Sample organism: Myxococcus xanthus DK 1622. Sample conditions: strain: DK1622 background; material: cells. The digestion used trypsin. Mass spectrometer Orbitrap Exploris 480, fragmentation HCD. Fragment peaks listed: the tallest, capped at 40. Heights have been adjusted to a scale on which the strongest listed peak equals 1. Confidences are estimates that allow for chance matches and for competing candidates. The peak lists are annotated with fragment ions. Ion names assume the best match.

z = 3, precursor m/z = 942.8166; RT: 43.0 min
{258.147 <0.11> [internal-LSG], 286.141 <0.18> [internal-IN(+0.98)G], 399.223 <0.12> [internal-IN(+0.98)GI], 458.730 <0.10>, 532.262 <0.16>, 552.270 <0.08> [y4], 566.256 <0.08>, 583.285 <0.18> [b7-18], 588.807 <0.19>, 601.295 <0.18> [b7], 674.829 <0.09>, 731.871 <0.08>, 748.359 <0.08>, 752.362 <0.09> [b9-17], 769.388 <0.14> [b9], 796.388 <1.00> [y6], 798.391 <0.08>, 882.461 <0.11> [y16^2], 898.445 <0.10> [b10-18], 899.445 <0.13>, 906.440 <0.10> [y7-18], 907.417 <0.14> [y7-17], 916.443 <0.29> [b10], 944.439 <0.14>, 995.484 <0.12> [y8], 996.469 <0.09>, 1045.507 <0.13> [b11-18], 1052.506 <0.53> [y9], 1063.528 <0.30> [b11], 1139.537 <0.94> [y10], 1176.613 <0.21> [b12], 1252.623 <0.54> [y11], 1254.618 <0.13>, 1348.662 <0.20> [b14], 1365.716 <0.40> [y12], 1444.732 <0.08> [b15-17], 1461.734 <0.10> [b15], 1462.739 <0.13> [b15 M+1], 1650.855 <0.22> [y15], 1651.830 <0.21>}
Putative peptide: QAGVSGTPAFFIN(+0.98)GILLSGAQPFEEFK (95%)
Elemental formula: C132H196N30O39
Monoisotopic mass: 2825.4276 Da
Error: +0.1 ppm
Intensity explained: 81%
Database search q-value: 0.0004
From protein: Lipoprotein (MXAN_4966, Q1D2K1)
Protein positions: 323-349
Taxon: Myxococcus xanthus
Residues the ladder does not order: Q1-T7, P8-A9, N13-G14, A20-Q21, P22-F23, E24-K27